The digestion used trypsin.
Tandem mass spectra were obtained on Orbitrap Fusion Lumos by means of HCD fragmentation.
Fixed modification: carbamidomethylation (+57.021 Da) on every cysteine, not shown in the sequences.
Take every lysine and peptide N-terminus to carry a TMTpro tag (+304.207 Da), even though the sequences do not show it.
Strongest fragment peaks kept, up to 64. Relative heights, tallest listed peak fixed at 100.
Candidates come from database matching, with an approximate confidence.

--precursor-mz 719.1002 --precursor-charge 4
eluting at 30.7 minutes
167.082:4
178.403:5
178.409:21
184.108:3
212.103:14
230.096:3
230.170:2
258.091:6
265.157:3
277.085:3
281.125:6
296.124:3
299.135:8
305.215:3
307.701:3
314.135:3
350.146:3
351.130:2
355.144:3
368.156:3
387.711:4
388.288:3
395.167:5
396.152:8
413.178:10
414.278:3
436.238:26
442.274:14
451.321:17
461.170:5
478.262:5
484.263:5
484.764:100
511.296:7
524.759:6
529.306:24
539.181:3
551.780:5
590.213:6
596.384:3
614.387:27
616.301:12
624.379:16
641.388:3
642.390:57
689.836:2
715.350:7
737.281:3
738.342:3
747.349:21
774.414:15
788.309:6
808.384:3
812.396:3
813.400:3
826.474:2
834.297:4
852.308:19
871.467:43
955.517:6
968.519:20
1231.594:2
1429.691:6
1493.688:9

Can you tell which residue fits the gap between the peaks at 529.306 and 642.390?
Taking the difference yields 113.084, in agreement with leucine or isoleucine (L/I), residue mass 113.084.

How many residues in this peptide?
The peptide is 19 residues long.

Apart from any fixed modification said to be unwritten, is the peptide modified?
Yes. Modification list: oxidation on M7.

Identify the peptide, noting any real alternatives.
  HSIPSEM(+15.99)EFDPNSNPPCYK: high

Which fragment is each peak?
{"184.108": "PN-CO internal", "212.103": "PN internal", "230.096": "PC-CO internal", "258.091": "PC internal", "265.157": "b2²⁺", "277.085": "EM(+15.99) internal", "281.125": "PNS-H2O internal", "296.124": "PSE-H2O internal", "299.135": "PNS internal", "305.215": "intact tag", "314.135": "PSE internal", "355.144": "PPC internal", "387.711": "y3²⁺", "413.178": "PNSN internal", "414.278": "a1", "436.238": "y4²⁺", "442.274": "b1", "451.321": "y1", "461.170": "PSEM(+15.99) internal", "478.262": "b6²⁺", "484.764": "y5²⁺", "511.296": "b2-H2O", "529.306": "b2", "539.181": "M(+15.99)EFD internal", "551.780": "b7²⁺", "590.213": "PSEM(+15.99)E internal", "614.387": "y2", "616.301": "b8²⁺", "624.379": "b3-H2O", "642.390": "b3", "689.836": "b9²⁺", "737.281": "PSEM(+15.99)EF internal", "738.342": "b10-H2O²⁺", "747.349": "b10²⁺", "774.414": "y3", "826.474": "b5", "871.467": "y4", "955.517": "b6", "968.519": "y5", "1231.594": "b8", "1429.691": "b10-CH4SO", "1493.688": "b10"}

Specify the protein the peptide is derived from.
DNA-directed RNA polymerase II subunit RPB7 (POLR2G, P62487), residues 111 to 129.

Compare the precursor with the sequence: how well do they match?
Calculated m/z: 719.0987; error: +2.1 ppm.

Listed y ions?
y1, y2, y3, y4 and y5.